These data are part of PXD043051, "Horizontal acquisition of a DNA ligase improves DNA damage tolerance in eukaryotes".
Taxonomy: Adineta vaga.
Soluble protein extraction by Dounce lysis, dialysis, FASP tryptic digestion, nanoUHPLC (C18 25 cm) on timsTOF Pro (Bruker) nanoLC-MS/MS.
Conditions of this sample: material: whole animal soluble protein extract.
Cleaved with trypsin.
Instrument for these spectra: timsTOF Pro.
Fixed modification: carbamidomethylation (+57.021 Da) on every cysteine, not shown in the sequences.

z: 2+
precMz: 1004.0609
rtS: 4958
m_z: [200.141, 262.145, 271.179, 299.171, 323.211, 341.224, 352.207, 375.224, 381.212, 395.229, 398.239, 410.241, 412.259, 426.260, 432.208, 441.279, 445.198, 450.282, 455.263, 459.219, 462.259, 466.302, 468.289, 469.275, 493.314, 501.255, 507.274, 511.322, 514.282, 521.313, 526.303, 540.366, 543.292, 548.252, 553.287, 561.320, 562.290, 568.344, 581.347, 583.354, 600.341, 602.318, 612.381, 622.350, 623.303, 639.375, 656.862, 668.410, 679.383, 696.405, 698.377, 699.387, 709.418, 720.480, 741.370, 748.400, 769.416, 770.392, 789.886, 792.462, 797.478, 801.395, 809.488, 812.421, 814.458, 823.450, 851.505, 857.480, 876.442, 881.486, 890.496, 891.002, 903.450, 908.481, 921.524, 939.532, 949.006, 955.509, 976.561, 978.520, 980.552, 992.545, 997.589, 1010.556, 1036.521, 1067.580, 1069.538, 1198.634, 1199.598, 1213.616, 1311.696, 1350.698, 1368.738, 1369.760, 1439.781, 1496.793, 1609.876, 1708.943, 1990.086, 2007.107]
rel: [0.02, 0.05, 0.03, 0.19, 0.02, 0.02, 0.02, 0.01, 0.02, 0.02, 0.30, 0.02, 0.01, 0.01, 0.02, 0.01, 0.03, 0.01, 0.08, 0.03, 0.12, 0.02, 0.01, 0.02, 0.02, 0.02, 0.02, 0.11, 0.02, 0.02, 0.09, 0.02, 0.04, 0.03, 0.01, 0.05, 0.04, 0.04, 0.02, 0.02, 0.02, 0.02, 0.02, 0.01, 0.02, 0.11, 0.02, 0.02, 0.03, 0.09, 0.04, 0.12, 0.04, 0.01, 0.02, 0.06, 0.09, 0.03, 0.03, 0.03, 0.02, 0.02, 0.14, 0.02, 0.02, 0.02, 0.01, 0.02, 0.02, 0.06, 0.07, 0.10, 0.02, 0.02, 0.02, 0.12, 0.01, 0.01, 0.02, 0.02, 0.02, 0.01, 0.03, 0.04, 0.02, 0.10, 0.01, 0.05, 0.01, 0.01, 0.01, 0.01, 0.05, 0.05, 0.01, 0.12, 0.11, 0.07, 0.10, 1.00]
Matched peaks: y3+ at 375.224, y4+ at 462.259, y5+ at 561.320, y6+ at 698.377, y7+ at 769.416, y9+ at 939.532, y10+ at 1010.556, y11+ at 1067.580, y12+ at 1198.634, y13+ at 1311.696, y14+ at 1368.738, y15+ at 1439.781, y16+ at 1496.793, y17+ at 1609.876, y18+ at 1708.943, y19++ at 890.496, b3+ at 299.171, b4+ at 398.239, b5+ at 511.322, b6+ at 568.344, b7+ at 639.375, b8+ at 696.405, b9+ at 809.488, y9-H2O+ at 921.524, y10-H2O+ at 992.545, y14-H2O+ at 1350.698, y19-H2O++ at 881.486, b4-NH3+ at 381.212, b5-H2O+ at 493.314, b7-NH3+ at 622.350, b8-NH3+ at 679.383, b9-NH3+ at 792.462, a2+ at 200.141, a3+ at 271.179, a8+ at 668.410, prec+ at 2007.107, y19++ M+1 at 891.002
Likeliest peptide: NIAVIGAGLMGAGIAHVSIDK
P(correct): 0.99
Chemical formula: C88H151N25O26S; Precursor mass error: +4.5 ppm; Explained intensity: 67%; Order not shown by the fragments: N1-I2, G13-I14, I19-K21